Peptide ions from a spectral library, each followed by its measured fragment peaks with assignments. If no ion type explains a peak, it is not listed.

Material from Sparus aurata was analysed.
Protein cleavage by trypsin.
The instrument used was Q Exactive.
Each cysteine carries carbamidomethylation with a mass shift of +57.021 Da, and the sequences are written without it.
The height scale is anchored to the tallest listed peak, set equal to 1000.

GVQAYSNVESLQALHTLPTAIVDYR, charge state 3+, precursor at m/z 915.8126
199.107:60 (internal PT)
200.102:239 (internal QA)
202.081:49 (internal SN)
228.133:64 (internal VQ)
285.154:697 (b3)
338.180:1000 (y2)
356.191:323 (b4)
363.164:72 (internal QAY)
453.206:53 (y3)
491.261:59 (a5)
519.256:115 (b5)
552.275:62 (y4)
899.491:95 (y16²⁺)
899.993:129 (y16²⁺ iso1)
934.494:792 (y8)
964.011:179 (y17²⁺)
964.514:258 (y17²⁺ iso1)
1013.546:135 (y18²⁺)
1047.578:225 (y9)
1070.569:103 (y19²⁺)
1071.072:166 (y19²⁺ iso1)
1105.080:50 (y20-H2O²⁺)
1105.584:95 (y20-H2O²⁺ iso1)
1114.083:333 (y20²⁺)
1148.626:391 (y10)
1186.617:55 (y21-H2O²⁺)
1195.616:256 (y21²⁺)
1222.623:49 (y22-NH3²⁺)
1231.132:184 (y22²⁺)
1231.635:320 (y22²⁺ iso1)
1285.683:458 (y11)
1398.769:177 (y12)
1469.806:154 (y13)
1597.868:98 (y14)
Chance of being right: 0.99

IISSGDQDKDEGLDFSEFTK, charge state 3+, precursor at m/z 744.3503
199.180:1000 (a2)
227.175:263 (b2)
248.160:212 (y2)
347.119:57 (internal SSGD)
395.227:162 (y3)
524.271:59 (y4)
611.302:113 (y5)
758.369:253 (y6)
821.369:55 (y14-NH3²⁺)
873.397:201 (y7)
915.901:89 (y16²⁺)
959.416:74 (y17²⁺)
986.489:57 (y8)
993.927:92 (y18-H2O²⁺)
1002.934:637 (y18²⁺)
1043.501:133 (y9)
1172.543:92 (y10)
1287.571:146 (y11)
1415.659:55 (y12)
1530.698:60 (y13)
Chance of being right: 0.99

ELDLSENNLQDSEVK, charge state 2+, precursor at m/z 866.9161
129.102:456 (y1-H2O)
147.113:353 (y1)
201.123:403 (internal LS)
215.139:531 (a2)
225.123:516 (b2-H2O)
340.149:913 (b3-H2O)
358.160:573 (b3)
462.254:502 (y4)
577.284:344 (y5)
1046.510:855 (y9)
1175.544:407 (y10)
1262.582:1000 (y11)
Chance of being right: 0.99